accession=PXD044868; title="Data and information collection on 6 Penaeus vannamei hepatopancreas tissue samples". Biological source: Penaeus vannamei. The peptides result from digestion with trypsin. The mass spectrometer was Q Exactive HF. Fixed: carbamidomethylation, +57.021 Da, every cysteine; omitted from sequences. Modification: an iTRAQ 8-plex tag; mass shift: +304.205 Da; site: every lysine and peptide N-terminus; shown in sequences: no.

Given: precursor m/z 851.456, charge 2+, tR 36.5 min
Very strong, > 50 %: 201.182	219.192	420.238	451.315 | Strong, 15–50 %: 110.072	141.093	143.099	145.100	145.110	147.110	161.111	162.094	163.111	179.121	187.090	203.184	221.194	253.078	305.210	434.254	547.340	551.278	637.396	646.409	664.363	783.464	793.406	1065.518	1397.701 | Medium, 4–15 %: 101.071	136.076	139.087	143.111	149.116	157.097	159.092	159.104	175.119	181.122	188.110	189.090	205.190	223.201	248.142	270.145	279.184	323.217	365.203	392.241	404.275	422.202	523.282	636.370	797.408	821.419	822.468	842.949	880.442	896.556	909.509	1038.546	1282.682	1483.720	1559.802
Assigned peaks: y_1 (451.315); y_2 (637.396); y_4 (822.468); y_5 (909.509); y_6 (1038.546); y_8 (1282.682); b_1 (420.238); b_2 (551.278); b_3 (664.363); b_4 (793.406); b_5 (880.442); b_7 (1065.518); a_1 (392.241); a_2 (523.282); a_3 (636.370); p-NH3(2+) (842.949); imm. Q (101.071); imm. W (159.092); intact tag (305.210)
What it could be: {"DMIESGQWK": "99%"}
Modified residues: only the fixed ones; Chemical formula: C61[13C]14H120N18[15N]2O22S; Share of listed intensity explained: 31%; Backbone bonds with an ion: 7 of 8; Source protein: phenylalanine--tRNA ligase (C7M84_002365, A0A3R7N700); Residues: 83-91; Species: Penaeus vannamei; Neutral mass: 1700.897 Da